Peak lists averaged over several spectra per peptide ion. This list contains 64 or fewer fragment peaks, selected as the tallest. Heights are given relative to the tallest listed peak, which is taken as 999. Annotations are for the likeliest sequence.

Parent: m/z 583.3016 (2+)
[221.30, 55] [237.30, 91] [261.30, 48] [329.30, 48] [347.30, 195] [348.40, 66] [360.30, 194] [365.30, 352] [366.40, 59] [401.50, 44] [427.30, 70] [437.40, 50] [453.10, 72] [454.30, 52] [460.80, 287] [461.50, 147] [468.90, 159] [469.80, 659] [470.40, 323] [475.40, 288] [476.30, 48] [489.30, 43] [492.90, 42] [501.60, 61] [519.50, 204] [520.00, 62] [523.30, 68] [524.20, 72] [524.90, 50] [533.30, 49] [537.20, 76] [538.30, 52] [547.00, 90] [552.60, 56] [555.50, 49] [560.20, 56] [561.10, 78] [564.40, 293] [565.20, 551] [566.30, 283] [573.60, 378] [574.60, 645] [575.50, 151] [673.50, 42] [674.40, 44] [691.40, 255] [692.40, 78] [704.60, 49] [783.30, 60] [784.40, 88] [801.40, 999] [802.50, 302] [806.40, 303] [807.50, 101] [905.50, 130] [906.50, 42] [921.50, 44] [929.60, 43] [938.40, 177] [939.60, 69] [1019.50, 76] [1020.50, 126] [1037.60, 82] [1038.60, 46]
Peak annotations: y2 261.30; y3 360.30; y4 475.40; y7 801.40; y8 938.40; y8 2+ 469.80; y9 1037.60; y9 2+ 519.50; b3 365.30; b6 691.40; b7 806.40; b8 905.50; y7-NH3 784.40; y8-NH3 921.50; y8-H2O 2+ 460.80; y9-NH3 1020.50; b3-H2O 347.30; b6-H2O 673.50; b6-NH3 674.40; prec-H2O 2+ 574.60; b3 13C 366.40; y4 13C 476.30; b6 13C 692.40; y7 13C 802.50; b7 13C 807.50; b8 13C 906.50; y8 13C 939.60; y9 13C 1038.60
Best hit: KVHPNDDVNK (0.99)
Mods: none; Calculated mass: 1164.5887 Da; Intensity explained: 60%; Source protein: Fumarate hydratase class II (fumC, P05042); Position in protein: 127-136

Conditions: Source species: Escherichia coli. Fragmentation technique: CID. Fragment tolerance: 0.5 m/z.